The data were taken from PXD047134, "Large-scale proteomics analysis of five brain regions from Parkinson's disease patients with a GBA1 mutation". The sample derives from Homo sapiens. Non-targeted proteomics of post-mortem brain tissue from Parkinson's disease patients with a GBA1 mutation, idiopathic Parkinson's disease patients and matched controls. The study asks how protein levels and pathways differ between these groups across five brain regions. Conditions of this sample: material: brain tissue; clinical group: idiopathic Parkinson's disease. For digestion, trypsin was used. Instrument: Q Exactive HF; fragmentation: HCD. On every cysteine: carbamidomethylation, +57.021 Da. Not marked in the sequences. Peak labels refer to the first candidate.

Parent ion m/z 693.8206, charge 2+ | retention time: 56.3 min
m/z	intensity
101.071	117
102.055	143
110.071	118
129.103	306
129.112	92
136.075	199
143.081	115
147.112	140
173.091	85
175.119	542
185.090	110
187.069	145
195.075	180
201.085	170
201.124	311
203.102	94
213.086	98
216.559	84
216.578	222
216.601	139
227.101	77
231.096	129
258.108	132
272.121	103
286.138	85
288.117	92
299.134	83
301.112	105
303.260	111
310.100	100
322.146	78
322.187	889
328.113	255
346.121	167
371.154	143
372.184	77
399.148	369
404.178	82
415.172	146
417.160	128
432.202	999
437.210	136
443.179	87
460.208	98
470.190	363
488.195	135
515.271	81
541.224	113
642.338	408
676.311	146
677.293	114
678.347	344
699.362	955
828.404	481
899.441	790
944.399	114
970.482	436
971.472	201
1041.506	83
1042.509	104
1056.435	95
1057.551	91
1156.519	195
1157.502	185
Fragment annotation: y1 +R = 175.12, y3 +PC = 432.20, y5 +PI = 642.34, y6 +G = 699.36, y7 +E = 828.40, y8 +A = 899.44, y9 +A = 970.48, y10 +A = 1041.51, y11 +D = 1156.52, b2 +ET = 231.10, b3 +D = 346.12, b4 +A = 417.16, b5 +A = 488.20, y3-NH3 = 415.17, b2-H2O = 213.09, b3-H2O = 328.11, b4-H2O = 399.15, b5-H2O = 470.19, b6-H2O = 541.22, a1 = 102.06, a2 = 203.10, internal-AA = 143.08, internal-AE-CO = 173.09, internal-DA = 187.07, internal-AE = 201.09, internal-DAA = 258.11, internal-AAE = 272.12, internal-TDA = 288.12, Imm-R = 129.11, y10 isotope = 1042.51
Peptide call: ETDAAAEGPIPCR (prob. 99%)
Mods: only the fixed ones; Calculated monoisotopic mass: 1385.6245 Da; Mass error: +1.5 ppm; Share of listed intensity explained: 60%; Bonds covered: 9 of 12; Observed mass: 1385.627 Da; Order taken from the database: E1-T2, P9-I10, P11-C12